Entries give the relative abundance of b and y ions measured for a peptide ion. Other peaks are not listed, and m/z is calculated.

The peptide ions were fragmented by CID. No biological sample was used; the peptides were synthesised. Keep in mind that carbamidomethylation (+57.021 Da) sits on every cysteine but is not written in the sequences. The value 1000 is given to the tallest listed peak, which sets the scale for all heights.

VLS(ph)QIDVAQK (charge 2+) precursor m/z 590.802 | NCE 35
213.160 : 250 "b2"
275.171 : 110 "y2"
346.208 : 680 "y3"
380.158 : 130 "b3"
401.227 : 20 "y7(2+)"
445.277 : 410 "y4"
484.726 : 100 "y8(2+)"
508.217 : 70 "b4"
541.268 : 430 "y9(2+)"
560.304 : 1000 "y5"
621.301 : 100 "b5"
673.388 : 460 "y6"
736.328 : 230 "b6"
801.446 : 220 "y7"
835.396 : 120 "b7"
906.433 : 60 "b8"
968.445 : 890 "y8"
1034.492 : 170 "b9"
1081.529 : 10 "y9"

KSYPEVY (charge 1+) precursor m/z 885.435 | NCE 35
281.150 : 40 "y2"
379.198 : 60 "b3"
507.245 : 790 "y4"
605.293 : 140 "b5"
670.308 : 350 "y5"
704.361 : 1000 "b6"
757.340 : 40 "y6"

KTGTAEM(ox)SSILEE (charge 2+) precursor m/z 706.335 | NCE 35
277.103 : 135 "y2"
388.219 : 22 "b4"
390.187 : 214 "y3"
459.256 : 90 "b5"
503.271 : 67 "y4"
511.745 : 22 "b10(2+)"
568.287 : 79 "b11(2+)"
588.299 : 124 "b6"
590.303 : 45 "y5"
632.808 : 562 "b12(2+)"
677.335 : 101 "y6"
735.334 : 112 "b7"
822.366 : 79 "b8"
824.371 : 67 "y7"
909.398 : 124 "b9"
953.413 : 56 "y8"
1022.482 : 798 "b10"
1024.450 : 56 "y9"
1135.566 : 1000 "b11"
1182.519 : 45 "y11"
1264.609 : 90 "b12"

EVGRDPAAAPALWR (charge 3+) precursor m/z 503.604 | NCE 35
321.690 : 1000 "y5(2+)"
357.208 : 190 "y6(2+)"
361.198 : 40 "y2"
363.182 : 20 "b7(2+)"
392.727 : 30 "y7(2+)"
398.701 : 50 "b8(2+)"
434.220 : 310 "b9(2+)"
474.282 : 80 "y3"
476.772 : 20 "y9(2+)"
482.746 : 20 "b10(2+)"
518.265 : 10 "b11(2+)"
545.319 : 60 "y4"
574.807 : 20 "b12(2+)"
640.847 : 90 "y12(2+)"
642.372 : 900 "y5"
654.321 : 20 "b6"
667.846 : 20 "b13(2+)"
713.409 : 80 "y6"
725.358 : 20 "b7"
784.446 : 60 "y7"
796.395 : 30 "b8"
867.432 : 100 "b9"